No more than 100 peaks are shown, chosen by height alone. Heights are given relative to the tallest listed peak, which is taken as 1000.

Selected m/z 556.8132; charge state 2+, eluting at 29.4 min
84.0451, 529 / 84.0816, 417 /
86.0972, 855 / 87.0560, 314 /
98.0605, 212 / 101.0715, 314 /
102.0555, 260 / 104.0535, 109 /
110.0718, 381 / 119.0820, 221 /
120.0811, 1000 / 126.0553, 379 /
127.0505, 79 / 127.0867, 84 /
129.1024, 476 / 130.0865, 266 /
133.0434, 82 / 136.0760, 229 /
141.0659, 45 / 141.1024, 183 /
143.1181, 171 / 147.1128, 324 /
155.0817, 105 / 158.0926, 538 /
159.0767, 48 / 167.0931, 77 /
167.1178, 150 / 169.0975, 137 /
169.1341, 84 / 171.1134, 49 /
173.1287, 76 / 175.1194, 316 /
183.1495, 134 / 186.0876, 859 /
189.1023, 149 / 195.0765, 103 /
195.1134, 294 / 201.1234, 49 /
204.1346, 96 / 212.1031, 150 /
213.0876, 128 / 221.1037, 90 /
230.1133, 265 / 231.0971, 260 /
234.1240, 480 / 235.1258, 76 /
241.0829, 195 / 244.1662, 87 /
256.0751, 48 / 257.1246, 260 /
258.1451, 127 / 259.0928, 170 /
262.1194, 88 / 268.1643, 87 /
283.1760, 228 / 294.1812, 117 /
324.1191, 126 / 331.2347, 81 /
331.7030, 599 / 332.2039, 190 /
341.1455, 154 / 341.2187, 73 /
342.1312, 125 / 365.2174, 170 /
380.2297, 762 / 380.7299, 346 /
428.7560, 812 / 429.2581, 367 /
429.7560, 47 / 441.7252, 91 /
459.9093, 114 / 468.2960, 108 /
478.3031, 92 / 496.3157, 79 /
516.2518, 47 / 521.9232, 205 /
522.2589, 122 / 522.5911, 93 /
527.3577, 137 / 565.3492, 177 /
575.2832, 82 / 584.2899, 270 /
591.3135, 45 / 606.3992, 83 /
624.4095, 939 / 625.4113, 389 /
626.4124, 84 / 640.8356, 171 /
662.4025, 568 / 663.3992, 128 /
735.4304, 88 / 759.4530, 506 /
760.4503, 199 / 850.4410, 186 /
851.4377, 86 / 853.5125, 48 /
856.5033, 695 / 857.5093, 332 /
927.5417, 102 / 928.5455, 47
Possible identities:
1) [Carbamidomethyl]-GAAPPPPPVPR [70%]
Precursor neutral mass: 1111.612 Da
Peak annotations: b2 = 186.0876, y8 2+ = 428.7560, y7 2+ = 380.2297, y8 = 856.5033, y6 2+ = 331.7030, y6 = 662.4025, a2 = 158.0926, y7 = 759.4530, y8 2+ M+1 = 429.2581, y7 2+ M+1 = 380.7299, y8 M+1 = 857.5093, y1 = 175.1194, a1 = 87.0560, b3 = 257.1246, y5 2+ = 283.1760, y7 M+1 = 760.4503, y6 2+ M+1 = 332.2039, y5 = 565.3492, PPV internal = 294.1812, y4 = 468.2960, y9 = 927.5417, y9 M+1 = 928.5455, y8 2+ M+2 = 429.7560

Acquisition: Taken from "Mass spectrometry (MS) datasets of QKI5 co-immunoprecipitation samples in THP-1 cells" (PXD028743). Biological source: Homo sapiens. Sample conditions: strain: THP-1; material: nuclear lysate; treatment: anti-QKI5 immunoprecipitation. The protease here was trypsin. Instrument and fragmentation method: Q Exactive, HCD.